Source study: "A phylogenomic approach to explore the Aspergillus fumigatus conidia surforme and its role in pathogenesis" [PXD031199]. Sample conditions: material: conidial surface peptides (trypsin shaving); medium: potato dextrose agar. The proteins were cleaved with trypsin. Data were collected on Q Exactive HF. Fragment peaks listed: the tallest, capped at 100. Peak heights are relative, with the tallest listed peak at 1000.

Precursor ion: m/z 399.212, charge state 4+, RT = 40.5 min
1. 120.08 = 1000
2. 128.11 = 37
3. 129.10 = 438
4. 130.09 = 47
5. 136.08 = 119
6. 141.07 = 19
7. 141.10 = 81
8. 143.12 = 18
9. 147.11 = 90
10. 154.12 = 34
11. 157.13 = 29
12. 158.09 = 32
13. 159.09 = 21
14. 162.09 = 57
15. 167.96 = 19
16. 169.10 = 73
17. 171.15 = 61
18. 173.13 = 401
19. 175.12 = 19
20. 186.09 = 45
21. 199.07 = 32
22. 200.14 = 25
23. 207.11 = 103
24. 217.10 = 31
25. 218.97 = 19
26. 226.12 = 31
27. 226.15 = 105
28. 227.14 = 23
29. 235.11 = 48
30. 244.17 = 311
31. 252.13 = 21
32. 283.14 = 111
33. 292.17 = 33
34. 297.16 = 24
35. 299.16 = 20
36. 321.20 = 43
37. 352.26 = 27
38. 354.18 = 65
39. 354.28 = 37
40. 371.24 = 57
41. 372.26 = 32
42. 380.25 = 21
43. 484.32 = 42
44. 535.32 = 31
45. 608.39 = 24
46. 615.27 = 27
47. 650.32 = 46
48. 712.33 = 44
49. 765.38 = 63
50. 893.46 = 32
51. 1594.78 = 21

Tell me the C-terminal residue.
K, that is, lysine.

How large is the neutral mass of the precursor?
1592.819 Da, the result of (m/z minus 1.00728) times 4.

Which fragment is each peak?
{"120.08": "imm F", "129.10": "y1-H2O", "244.17": "y2", "136.08": "imm Y", "283.14": "int. PAN", "226.15": "y2-H2O", "207.11": "a2", "147.11": "y1", "141.10": "int. PA-CO", "169.10": "int. PA", "354.18": "int. PANA", "765.38": "y6", "235.11": "b2", "130.09": "y1-NH3", "186.09": "int. AN", "292.17": "int. YK", "158.09": "int. AN-CO", "372.26": "y3", "893.46": "y7", "535.32": "y4", "217.10": "b2-H2O", "200.14": "int. AK", "227.14": "y2-NH3"}

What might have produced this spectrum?
FSLPANAKDDYKPK
Est. probability: 99%